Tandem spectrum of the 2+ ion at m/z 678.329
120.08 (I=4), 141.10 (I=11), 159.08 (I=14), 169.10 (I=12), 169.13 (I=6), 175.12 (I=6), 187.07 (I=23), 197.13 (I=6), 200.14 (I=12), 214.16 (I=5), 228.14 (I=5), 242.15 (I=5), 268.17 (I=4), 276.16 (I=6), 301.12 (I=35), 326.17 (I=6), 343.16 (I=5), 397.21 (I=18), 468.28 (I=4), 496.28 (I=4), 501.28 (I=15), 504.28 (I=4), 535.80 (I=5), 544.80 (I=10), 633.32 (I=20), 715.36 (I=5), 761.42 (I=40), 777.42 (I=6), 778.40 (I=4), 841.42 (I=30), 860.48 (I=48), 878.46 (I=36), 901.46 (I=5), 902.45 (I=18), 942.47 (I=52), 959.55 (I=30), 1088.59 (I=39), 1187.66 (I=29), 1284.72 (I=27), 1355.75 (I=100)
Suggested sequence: DANITSM(ox)FAIEK [0.90]
Theoretical neutral mass: 1354.6439 Da
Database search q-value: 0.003
From protein: Vesicle transport protein SEC20 (LOC113504597, A0A7E5WPZ0)
Species: Trichoplusia ni
Annotation:
120.08 (I=4) (F immonium), 141.10 (I=11) (unknown), 159.08 (I=14) (a2), 169.10 (I=12) (unknown), 169.13 (I=6) (unknown), 175.12 (I=6) (unknown), 187.07 (I=23) (b2), 197.13 (I=6) (unknown), 200.14 (I=12) (unknown), 214.16 (I=5) (unknown), 228.14 (I=5) (unknown), 242.15 (I=5) (unknown), 268.17 (I=4) (unknown), 276.16 (I=6) (y2), 301.12 (I=35) (b3), 326.17 (I=6) (unknown), 343.16 (I=5) (unknown), 397.21 (I=18) (unknown), 468.28 (I=4) (unknown), 496.28 (I=4) (unknown), 501.28 (I=15) (unknown), 504.28 (I=4) (unknown), 535.80 (I=5) (unknown), 544.80 (I=10) (unknown), 633.32 (I=20) (unknown), 715.36 (I=5) (unknown), 761.42 (I=40) (unknown), 777.42 (I=6) (y7-CH4SO), 778.40 (I=4) (unknown), 841.42 (I=30) (y7), 860.48 (I=48) (unknown), 878.46 (I=36) (unknown), 901.46 (I=5) (unknown), 902.45 (I=18) (unknown), 942.47 (I=52) (y8), 959.55 (I=30) (unknown), 1088.59 (I=39) (unknown), 1187.66 (I=29) (unknown), 1284.72 (I=27) (unknown), 1355.75 (I=100) (unknown)

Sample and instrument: The study covers Spodoptera frugiperda and Trichoplusia ni. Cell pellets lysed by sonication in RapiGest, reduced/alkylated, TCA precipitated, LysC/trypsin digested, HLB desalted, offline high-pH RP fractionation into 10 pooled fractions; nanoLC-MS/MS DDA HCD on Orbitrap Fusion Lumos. Sample details: strain: High Five; material: cells; extract: tryptic peptides, high pH reversed-phase prefractionated; method: MaxQuant Andromeda peak list, HCD FTMS. Peptides were generated by digestion with trypsin. Fragment m/z values are singly charged equivalents where a charge could be assigned, and as recorded otherwise.